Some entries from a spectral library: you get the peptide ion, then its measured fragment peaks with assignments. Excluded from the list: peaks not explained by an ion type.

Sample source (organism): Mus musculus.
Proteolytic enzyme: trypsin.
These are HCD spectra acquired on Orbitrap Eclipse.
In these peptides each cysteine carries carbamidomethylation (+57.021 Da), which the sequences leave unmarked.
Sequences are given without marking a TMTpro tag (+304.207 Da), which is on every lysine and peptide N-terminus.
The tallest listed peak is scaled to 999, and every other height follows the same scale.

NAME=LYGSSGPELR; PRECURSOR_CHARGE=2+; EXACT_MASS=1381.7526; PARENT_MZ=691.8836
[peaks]
175.119 / 547 (y1); 271.176 / 148 (y2-17); 288.203 / 999 (y2); 305.214 / 311 (tag ion);
390.304 / 305 (a1); 418.299 / 584 (b1); 497.272 / 174 (y4-17); 571.320 / 176 (y5);
581.362 / 266 (b2); 638.383 / 150 (b3); 725.415 / 161 (b4); 802.405 / 333 (y8);
812.447 / 204 (b5); 869.469 / 540 (b6); 965.468 / 822 (y9); 1095.563 / 511 (b8)
//
Confidence: secure

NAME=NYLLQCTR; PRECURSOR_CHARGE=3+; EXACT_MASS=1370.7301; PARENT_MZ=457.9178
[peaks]
136.076 / 322 (imm. Y); 158.093 / 39 (y1-17); 175.119 / 105 (y1); 234.091 / 17 (internal-CT-28);
242.150 / 52 (internal-LQ); 244.075 / 21 (internal-CT-18); 259.140 / 57 (y2-17); 262.086 / 25 (internal-CT);
273.627 / 37 (y4-18^2+); 276.167 / 67 (y2); 289.097 / 25 (internal-QC); 305.215 / 48 (tag ion);
391.263 / 80 (a1); 402.181 / 23 (internal-LQC); 419.171 / 88 (y3-17); 419.258 / 943 (b1);
436.198 / 215 (y3); 546.246 / 60 (y4-18); 547.230 / 142 (y4-17); 554.326 / 477 (a2);
564.257 / 530 (y4); 582.321 / 999 (b2); 660.314 / 44 (y5-17); 667.411 / 75 (a3);
677.341 / 748 (y5); 695.406 / 234 (b3); 790.424 / 50 (y6); 808.490 / 24 (b4)
//
Confidence: secure

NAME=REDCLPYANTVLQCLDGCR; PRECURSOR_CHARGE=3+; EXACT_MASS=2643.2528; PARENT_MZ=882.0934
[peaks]
175.120 / 133 (y1); 353.196 / 440 (b3^2+); 392.172 / 999 (y3); 433.211 / 215 (b4^2+);
446.204 / 162 (internal-PYAN); 489.754 / 310 (b5^2+); 490.171 / 145 (y4-17); 507.198 / 150 (y4);
538.280 / 255 (b6^2+); 619.812 / 369 (b7^2+); 655.329 / 199 (b8^2+); 705.386 / 234 (b3);
712.352 / 349 (b9^2+); 712.853 / 419 (b9^2+ isotope); 753.871 / 458 (b10-18^2+); 762.876 / 388 (b10^2+);
780.313 / 331 (y6); 812.411 / 150 (b11^2+); 865.416 / 144 (b4); 868.952 / 134 (b12^2+);
891.346 / 176 (y7-17); 908.371 / 350 (y7); 950.505 / 389 (a5); 961.476 / 219 (b5-17);
978.500 / 215 (b5); 1021.455 / 601 (y8); 1120.522 / 422 (y9); 1221.571 / 159 (y10);
1335.608 / 220 (y11); 1389.628 / 145 (y12-17); 1406.651 / 192 (y12)
//
Confidence: secure

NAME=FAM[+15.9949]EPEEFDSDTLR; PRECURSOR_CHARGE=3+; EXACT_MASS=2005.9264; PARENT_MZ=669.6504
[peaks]
120.081 / 89 (imm. F); 175.119 / 150 (y1); 199.108 / 182 (internal-EP-28); 209.092 / 51 (internal-EP-18);
227.103 / 232 (internal-EP); 259.093 / 45 (internal-EE); 288.204 / 39 (y2); 305.215 / 51 (tag ion);
338.135 / 50 (internal-EPE-18); 356.146 / 149 (internal-EPE); 389.251 / 305 (y3); 424.289 / 127 (a1);
452.284 / 436 (b1); 495.326 / 53 (a2); 504.278 / 69 (y4); 523.321 / 999 (b2);
591.311 / 520 (y5); 595.771 / 41 (y10-18^2+); 604.776 / 45 (y10^2+); 606.358 / 227 (b3-64);
706.338 / 378 (y6); 735.401 / 320 (b4-64); 771.404 / 132 (a4); 799.399 / 518 (b4);
853.406 / 535 (y7); 964.438 / 149 (y8-18); 982.448 / 490 (y8); 1093.481 / 223 (y9-18);
1111.491 / 349 (y9); 1190.534 / 51 (y10-18); 1208.544 / 495 (y10); 1319.576 / 38 (y11-18)
//
Confidence: secure

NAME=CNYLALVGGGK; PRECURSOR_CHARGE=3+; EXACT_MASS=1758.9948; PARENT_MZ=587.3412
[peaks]
136.076 / 244 (imm. Y); 305.215 / 146 (tag ion); 451.321 / 673 (y1); 465.246 / 78 (b1);
508.342 / 162 (y2); 565.364 / 320 (y3); 579.289 / 532 (b2); 622.386 / 985 (y4);
714.358 / 122 (a3); 721.454 / 214 (y5); 742.353 / 925 (b3); 827.442 / 47 (a4);
855.437 / 375 (b4); 898.479 / 49 (a5); 926.474 / 999 (b5); 1039.558 / 188 (b6)
//
Confidence: secure